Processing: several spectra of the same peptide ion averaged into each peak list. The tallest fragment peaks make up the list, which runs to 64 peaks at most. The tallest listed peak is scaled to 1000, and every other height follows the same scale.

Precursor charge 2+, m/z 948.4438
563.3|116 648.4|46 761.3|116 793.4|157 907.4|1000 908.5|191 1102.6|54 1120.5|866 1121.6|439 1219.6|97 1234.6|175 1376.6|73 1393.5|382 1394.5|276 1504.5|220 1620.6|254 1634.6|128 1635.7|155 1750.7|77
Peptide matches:
#1 FQVQC[Carbamidomethyl]LNVDDNTTVDK: firm, 99%
Molecular formula: C79H126N22O30S
Share of listed intensity explained: 91%
Bonds covered: 8 of 15
Fragment matches: y5 = 563.3, y8 = 907.4, y10 = 1120.5, y12 = 1393.5, y13²⁺ = 761.3, y14 = 1620.6, b10 = 1219.6, b14 = 1634.6, y10-H2O = 1102.6, y12-NH3 = 1376.6, y13-NH3 = 1504.5, y8 iso1 = 908.5, y10 iso1 = 1121.6, y12 iso1 = 1394.5, b14 iso1 = 1635.7

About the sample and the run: organism=Plasmodium falciparum. MS/MS fragmentation: CID. Fragments were measured at unit resolution, so match them within 0.5 m/z.